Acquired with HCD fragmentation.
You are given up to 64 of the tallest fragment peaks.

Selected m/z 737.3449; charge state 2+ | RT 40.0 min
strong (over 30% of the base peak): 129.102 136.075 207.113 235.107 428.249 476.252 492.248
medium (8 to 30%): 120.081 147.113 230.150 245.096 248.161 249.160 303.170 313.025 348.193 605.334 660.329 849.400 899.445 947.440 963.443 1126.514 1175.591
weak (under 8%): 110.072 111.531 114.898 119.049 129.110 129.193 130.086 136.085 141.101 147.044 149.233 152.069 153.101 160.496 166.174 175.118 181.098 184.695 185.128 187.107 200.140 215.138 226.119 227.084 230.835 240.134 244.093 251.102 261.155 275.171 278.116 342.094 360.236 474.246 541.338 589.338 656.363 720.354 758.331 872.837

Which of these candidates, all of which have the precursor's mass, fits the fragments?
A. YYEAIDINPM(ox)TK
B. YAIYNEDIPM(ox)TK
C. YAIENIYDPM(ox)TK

Choose B, YAIYNEDIPM(ox)TK.

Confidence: good, 90%
Ion assignments: 129.102 [y1-H2O+] | 130.086 [y1-NH3+] | 136.075 [imm(Y)] | 147.113 [y1+] | 185.128 [internal-AI] | 207.113 [a2+] | 230.150 [y2-H2O+] | 235.107 [b2+] | 244.093 [internal-NE] | 245.096 [internal-PM(ox)] | 248.161 [y2+] | 348.193 [b3+] | 428.249 [y4-CH4SO+] | 492.248 [y4+] | 605.334 [y5+] | 656.363 [y6-CH4SO+] | 720.354 [y6+] | 849.400 [y7+] | 899.445 [y8-CH4SO+] | 963.443 [y8+] | 1126.514 [y9+] | 1175.591 [y10-CH4SO+]